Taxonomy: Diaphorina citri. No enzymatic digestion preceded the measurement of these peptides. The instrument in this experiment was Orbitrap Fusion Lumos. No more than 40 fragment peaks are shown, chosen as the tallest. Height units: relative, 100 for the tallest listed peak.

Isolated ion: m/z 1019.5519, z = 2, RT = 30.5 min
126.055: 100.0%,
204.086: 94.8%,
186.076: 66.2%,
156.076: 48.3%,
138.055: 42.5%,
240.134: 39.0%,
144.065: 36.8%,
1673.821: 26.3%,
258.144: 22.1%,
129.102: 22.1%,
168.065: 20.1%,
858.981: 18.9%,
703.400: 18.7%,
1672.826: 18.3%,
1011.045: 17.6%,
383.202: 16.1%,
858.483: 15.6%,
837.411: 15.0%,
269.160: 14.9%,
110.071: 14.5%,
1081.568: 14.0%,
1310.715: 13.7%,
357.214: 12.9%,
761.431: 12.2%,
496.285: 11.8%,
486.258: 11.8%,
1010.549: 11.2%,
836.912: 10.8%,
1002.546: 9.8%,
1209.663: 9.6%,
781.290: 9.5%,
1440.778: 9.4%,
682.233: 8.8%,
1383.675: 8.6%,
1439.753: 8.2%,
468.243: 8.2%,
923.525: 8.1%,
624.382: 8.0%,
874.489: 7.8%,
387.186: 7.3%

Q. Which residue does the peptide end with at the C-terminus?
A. H, that is, histidine.

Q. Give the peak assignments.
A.
ion	m/z
y1	156.076
y2	269.160
y3	383.202
y4	496.285
y5	624.382
y9	1081.568
y10	1209.663
y11	1310.715
y12	1439.753
b3	258.144
b4	357.214
b5	486.258
b3-H2O	240.134
b5-H2O	468.243
precursor-H2O++	1010.549
precursor-NH3++	1011.045
imm. H	110.071

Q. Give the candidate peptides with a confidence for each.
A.
* GSLVELETKNNQTKLNLH | 0.99

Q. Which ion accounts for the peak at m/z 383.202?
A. Ion: y3. m/z: 383.202. Corresponds to the last 3 residues (NLH), charge 1+.

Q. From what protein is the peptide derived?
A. Dihydropteridine reductase (LOC103508335, A0A3Q0IR64), residues 135 to 152.

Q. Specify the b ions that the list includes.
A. b3, b4 and b5.